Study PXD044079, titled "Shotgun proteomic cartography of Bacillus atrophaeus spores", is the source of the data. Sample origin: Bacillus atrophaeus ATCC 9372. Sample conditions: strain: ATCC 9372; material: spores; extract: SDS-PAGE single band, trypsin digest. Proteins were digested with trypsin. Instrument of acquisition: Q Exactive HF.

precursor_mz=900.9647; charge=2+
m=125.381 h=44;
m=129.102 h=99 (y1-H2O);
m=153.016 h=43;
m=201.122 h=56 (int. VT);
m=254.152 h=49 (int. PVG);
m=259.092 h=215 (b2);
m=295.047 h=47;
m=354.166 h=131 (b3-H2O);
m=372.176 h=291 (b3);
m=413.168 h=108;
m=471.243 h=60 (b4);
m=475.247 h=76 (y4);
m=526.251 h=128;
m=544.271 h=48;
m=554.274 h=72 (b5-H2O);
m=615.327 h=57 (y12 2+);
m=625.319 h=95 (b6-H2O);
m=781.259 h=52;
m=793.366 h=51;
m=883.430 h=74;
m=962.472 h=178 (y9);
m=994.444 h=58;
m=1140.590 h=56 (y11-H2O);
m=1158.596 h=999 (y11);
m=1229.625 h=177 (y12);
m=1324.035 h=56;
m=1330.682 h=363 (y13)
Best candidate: EELVTAPVGTTLDQAEK (prob. 0.90)
Modifications: none
Theoretical neutral mass: 1799.9153 Da
Mass error: -0.2 ppm
Bond coverage: 7 of 16
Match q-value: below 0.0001
Order not shown by the fragments: P7-V8, G9-D13, Q14-K17